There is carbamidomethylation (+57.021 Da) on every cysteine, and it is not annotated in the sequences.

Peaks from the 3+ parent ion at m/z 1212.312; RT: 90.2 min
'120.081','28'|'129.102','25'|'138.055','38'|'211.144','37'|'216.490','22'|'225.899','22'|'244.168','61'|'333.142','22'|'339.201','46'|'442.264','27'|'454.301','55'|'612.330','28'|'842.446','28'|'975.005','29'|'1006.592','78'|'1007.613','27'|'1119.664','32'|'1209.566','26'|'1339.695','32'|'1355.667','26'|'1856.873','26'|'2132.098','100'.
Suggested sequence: QLIINMEPLQPLLPSPSEQEEELPLGEGVPLPK (uncertain, 60%)
Observed mass: 3633.914 Da
Interpreted peaks:
'120.081','28' [unknown]|'129.102','25' [y1-H2O]|'138.055','38' [unknown]|'211.144','37' [internal PL]|'216.490','22' [unknown]|'225.899','22' [unknown]|'244.168','61' [y2]|'333.142','22' [unknown]|'339.201','46' [internal PLQ]|'442.264','27' [unknown]|'454.301','55' [y4]|'612.330','28' [unknown]|'842.446','28' [b7]|'975.005','29' [unknown]|'1006.592','78' [y10]|'1007.613','27' [unknown]|'1119.664','32' [y11]|'1209.566','26' [unknown]|'1339.695','32' [y25-H2O 2+]|'1355.667','26' [unknown]|'1856.873','26' [unknown]|'2132.098','100' [y20].

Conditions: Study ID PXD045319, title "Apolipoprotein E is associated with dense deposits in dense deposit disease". Biological source: Homo sapiens. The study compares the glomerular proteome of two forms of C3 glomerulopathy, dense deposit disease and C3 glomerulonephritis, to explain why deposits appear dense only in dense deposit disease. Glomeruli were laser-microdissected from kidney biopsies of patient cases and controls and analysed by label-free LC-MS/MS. Experimental condition: material: laser-microdissected glomeruli (FFPE kidney biopsy). The proteins had been digested by trypsin.